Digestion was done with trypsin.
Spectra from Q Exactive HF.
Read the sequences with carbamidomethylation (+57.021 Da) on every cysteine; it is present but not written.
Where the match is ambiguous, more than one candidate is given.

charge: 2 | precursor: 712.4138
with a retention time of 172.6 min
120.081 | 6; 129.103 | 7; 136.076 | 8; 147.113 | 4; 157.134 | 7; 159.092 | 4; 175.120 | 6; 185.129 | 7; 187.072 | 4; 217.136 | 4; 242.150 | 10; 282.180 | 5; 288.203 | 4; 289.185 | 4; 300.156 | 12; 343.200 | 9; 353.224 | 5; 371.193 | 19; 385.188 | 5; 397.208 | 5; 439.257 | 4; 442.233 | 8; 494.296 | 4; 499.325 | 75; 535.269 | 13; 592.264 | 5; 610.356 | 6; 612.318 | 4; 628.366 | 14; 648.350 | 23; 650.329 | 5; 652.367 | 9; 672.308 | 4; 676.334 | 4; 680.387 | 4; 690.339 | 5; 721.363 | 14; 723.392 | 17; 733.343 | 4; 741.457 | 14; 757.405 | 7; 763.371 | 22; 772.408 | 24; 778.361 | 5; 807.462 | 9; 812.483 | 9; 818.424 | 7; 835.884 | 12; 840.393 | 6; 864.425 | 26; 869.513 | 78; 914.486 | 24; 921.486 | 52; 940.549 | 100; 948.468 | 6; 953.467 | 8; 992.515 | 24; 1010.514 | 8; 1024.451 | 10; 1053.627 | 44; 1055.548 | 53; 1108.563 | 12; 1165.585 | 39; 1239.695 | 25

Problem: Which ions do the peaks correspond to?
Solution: 147.113 y(1) +K; 289.185 y(3) +AA; 499.325 y(5) +PL; 628.366 y(6) +E; 741.457 y(7) +L; 812.483 y(8) +A; 869.513 y(9) +G; 940.549 y(10) +A; 1053.627 y(11) +I; 1239.695 y(13) +GE; 185.129 b(2) +AL; 242.150 b(3) +G; 371.193 b(4) +E; 129.103 y(1)-H2O; 610.356 y(6)-H2O; 157.134 a(2); 343.200 a(4); 187.072 int(GE); 282.180 int(PLA); 300.156 int(LGE)

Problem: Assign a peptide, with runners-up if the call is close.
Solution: ALGEIAGALEPLAAK
Confidence: 0.99

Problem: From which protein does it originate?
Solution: HEAT repeat containing protein (BN1205_100800, A0A0F7V5I0, Toxoplasma gondii), residues 120 to 134; the same sequence is also encoded elsewhere (other genes: 1).

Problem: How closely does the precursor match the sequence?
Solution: Expected m/z 712.4114; deviation +3.4 ppm.